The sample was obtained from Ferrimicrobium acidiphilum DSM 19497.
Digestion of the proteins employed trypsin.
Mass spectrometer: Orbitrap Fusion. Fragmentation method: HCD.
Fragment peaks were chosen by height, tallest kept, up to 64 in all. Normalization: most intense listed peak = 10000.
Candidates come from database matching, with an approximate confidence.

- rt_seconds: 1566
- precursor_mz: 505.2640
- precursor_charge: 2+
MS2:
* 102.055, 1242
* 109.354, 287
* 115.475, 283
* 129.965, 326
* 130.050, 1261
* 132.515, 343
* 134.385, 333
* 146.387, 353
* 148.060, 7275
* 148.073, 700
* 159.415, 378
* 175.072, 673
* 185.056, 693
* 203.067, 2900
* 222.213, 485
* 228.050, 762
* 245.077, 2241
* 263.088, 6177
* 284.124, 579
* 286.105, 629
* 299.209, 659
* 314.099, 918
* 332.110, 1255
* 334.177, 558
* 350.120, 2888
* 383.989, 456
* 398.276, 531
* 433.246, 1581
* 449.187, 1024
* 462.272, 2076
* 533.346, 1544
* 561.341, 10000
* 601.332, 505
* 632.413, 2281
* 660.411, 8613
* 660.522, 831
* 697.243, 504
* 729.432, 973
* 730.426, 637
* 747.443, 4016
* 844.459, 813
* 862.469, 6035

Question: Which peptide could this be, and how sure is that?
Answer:
1) KGLYVVSDE - confident, 99%

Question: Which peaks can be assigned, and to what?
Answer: 148.060 -> y1, 263.088 -> y2, 350.120 -> y3, 449.187 -> y4, 299.209 -> b3, 462.272 -> b4, 561.341 -> b5, 660.411 -> b6, 747.443 -> b7, 862.469 -> b8, 130.050 -> y1-H2O, 245.077 -> y2-H2O, 332.110 -> y3-H2O, 729.432 -> b7-H2O, 844.459 -> b8-H2O, 533.346 -> a5, 632.413 -> a6, 175.072 -> int. SD-CO, 185.056 -> int. SD-H2O, 203.067 -> int. SD, 334.177 -> int. GLY, 433.246 -> int. GLYV, 102.055 -> imm(E)

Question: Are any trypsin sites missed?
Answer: 1 found, after K1.

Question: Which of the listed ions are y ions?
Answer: y1, y2, y3 and y4.